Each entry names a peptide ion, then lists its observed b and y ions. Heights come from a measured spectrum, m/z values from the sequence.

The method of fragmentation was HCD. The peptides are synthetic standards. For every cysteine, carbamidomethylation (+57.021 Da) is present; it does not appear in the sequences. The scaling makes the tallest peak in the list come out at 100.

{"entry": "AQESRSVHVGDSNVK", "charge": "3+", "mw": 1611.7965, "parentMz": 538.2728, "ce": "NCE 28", "msms": {"147.113": [26, "y1"], "200.103": [21, "b2"], "246.181": [4, "y2"], "329.146": [2, "b3"], "359.690": [2, "y7 2+"], "428.220": [28, "y8 2+"], "447.256": [19, "y4"], "448.223": [100, "b8 2+"], "497.757": [34, "b9 2+"], "526.268": [9, "b10 2+"], "562.283": [6, "y5"], "572.279": [4, "b5"], "583.781": [23, "b11 2+"], "619.305": [74, "y6"], "627.297": [6, "b12 2+"], "642.836": [13, "y12 2+"], "659.311": [4, "b6"], "684.319": [45, "b13 2+"], "707.358": [60, "y13 2+"], "718.373": [49, "y7"], "733.853": [19, "b14 2+"], "758.379": [43, "b7"], "771.387": [2, "y14 2+"], "855.432": [6, "y8"], "895.438": [13, "b8"]}}

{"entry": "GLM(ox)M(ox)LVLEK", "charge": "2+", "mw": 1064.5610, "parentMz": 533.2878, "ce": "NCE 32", "msms": {"147.113": [73, "y1"], "171.113": [66, "b2"], "276.155": [51, "y2"], "318.148": [29, "b3"], "374.717": [6, "y6 2+"], "389.239": [100, "y3"], "448.235": [93, "y7 2+"], "465.184": [13, "b4"], "488.308": [68, "y4"], "504.777": [17, "y8 2+"], "578.268": [16, "b5"], "601.392": [56, "y5"], "677.336": [12, "b6"], "748.427": [58, "y6"], "790.420": [3, "b7"], "895.463": [64, "y7"], "919.463": [2, "b8"]}}

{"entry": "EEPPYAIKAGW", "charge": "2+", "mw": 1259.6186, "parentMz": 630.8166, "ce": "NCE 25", "msms": {"205.097": [4, "y1"], "259.092": [3, "b2"], "453.248": [3, "y8 2+"], "461.251": [3, "y4"], "501.774": [100, "y9 2+"], "574.335": [2, "y5"], "645.372": [3, "y6"], "905.488": [5, "y8"], "1002.541": [6, "y9"], "1056.536": [2, "b10"]}}

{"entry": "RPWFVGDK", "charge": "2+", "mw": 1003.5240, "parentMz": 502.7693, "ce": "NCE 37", "msms": {"147.113": [96, "y1"], "254.161": [30, "b2"], "262.140": [42, "y2"], "294.158": [1, "b4 2+"], "319.161": [64, "y3"], "418.230": [23, "y4"], "424.719": [5, "y7 2+"], "440.240": [27, "b3"], "565.298": [16, "y5"], "587.309": [100, "b4"], "686.377": [32, "b5"], "743.399": [43, "b6"], "751.377": [7, "y6"], "848.430": [11, "y7"], "858.426": [85, "b7"]}}

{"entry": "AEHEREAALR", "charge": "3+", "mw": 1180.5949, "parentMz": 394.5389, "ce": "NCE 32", "msms": {"175.119": [46, "y1"], "358.214": [31, "y6 2+"], "359.240": [13, "y3"], "422.735": [70, "y7 2+"], "430.277": [12, "y4"], "491.265": [100, "y8 2+"], "555.786": [39, "y9 2+"], "559.320": [13, "y5"]}}

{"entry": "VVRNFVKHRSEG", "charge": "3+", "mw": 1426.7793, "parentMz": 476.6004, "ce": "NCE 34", "msms": {"235.148": [4, "b4 2+"], "293.141": [28, "y5 2+"], "355.245": [9, "b3"], "357.188": [18, "y6 2+"], "406.722": [4, "y7 2+"], "448.215": [12, "y4"], "469.288": [91, "b4"], "585.274": [90, "y5"], "616.357": [74, "b5"], "713.369": [100, "y6"], "715.425": [21, "b6"], "812.437": [12, "y7"], "843.520": [6, "b7"], "959.506": [5, "y8"]}}

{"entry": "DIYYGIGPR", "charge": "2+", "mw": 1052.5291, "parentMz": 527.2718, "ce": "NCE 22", "msms": {"229.118": [66, "b2"], "272.172": [4, "y2"], "329.193": [28, "y3"], "392.182": [36, "b3"], "413.216": [45, "y7 2+"], "442.277": [7, "y4"], "469.758": [2, "y8 2+"], "499.299": [61, "y5"], "555.245": [5, "b4"], "612.266": [6, "b5"], "662.362": [59, "y6"], "725.350": [3, "b6"], "825.425": [100, "y7"]}}

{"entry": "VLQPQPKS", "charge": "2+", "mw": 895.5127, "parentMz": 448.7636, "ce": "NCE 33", "msms": {"213.160": [27, "b2"], "234.145": [10, "y2"], "278.658": [2, "y5 2+"], "331.198": [100, "y3"], "341.218": [5, "b3"], "459.256": [5, "y4"], "556.309": [58, "y5"], "566.330": [2, "b5"], "684.367": [5, "y6"], "797.452": [6, "y7"]}}

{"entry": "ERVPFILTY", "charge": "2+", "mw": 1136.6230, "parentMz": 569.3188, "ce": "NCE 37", "msms": {"182.081": [50, "y1"], "241.640": [2, "b4 2+"], "283.129": [48, "y2"], "286.151": [12, "b2"], "371.716": [1, "b6 2+"], "385.219": [14, "b3"], "478.782": [1, "b8 2+"], "629.341": [77, "b5"], "742.425": [100, "b6"], "855.509": [39, "b7"], "956.556": [4, "b8"]}}

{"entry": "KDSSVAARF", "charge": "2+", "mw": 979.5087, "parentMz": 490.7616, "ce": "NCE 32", "msms": {"166.086": [2, "y1"], "244.129": [16, "b2"], "322.187": [3, "y2"], "331.161": [5, "b3"], "393.224": [7, "y3"], "408.222": [8, "b8 2+"], "418.193": [1, "b4"], "464.262": [30, "y4"], "517.262": [2, "b5"], "563.330": [18, "y5"], "588.299": [2, "b6"], "650.362": [22, "y6"], "659.336": [1, "b7"], "737.394": [80, "y7"], "852.421": [100, "y8"]}}

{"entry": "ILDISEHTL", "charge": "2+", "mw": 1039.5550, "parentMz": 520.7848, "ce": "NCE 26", "msms": {"132.102": [2, "y1"], "227.175": [31, "b2"], "233.150": [1, "y2"], "342.202": [19, "b3"], "370.208": [7, "y3"], "464.243": [3, "y8 2+"], "499.251": [3, "y4"], "586.283": [20, "y5"], "699.367": [15, "y6"], "814.394": [100, "y7"], "909.468": [4, "b8"], "927.478": [26, "y8"]}}